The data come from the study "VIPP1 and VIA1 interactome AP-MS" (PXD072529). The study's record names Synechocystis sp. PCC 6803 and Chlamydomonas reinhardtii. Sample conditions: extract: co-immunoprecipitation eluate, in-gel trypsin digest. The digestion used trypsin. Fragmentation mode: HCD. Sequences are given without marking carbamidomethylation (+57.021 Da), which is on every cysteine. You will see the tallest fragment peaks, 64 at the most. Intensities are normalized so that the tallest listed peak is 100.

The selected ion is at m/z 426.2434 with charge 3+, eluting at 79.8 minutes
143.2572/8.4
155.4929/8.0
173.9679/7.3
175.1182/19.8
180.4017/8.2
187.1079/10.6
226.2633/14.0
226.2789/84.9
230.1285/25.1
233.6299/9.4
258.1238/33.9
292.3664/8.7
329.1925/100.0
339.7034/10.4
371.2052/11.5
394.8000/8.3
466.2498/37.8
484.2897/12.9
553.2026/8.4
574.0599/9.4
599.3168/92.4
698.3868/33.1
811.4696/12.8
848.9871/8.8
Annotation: 175.1182 y(1)+, 329.1925 y(3)+, 466.2498 y(4)+, 233.6299 y(4)++, 339.7034 y(6)++, 599.3168 b(5)+, 698.3868 b(6)+, 811.4696 b(7)+, 258.1238 b(2)-H2O+, 371.2052 b(3)-H2O+, 484.2897 b(4)-H2O+
Shortlist:
- QFIID(-h2o)VLHPGR [fairly confident, 85%]
Monoisotopic mass: 1275.7088 Da
Matched intensity: 64%
Bond coverage: 5 of 10
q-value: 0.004
Source protein: 40S ribosomal protein S24 (CHLRE_10g456200v5, A8I0I1)
Position in protein: 23-33
Protein's organism: Chlamydomonas reinhardtii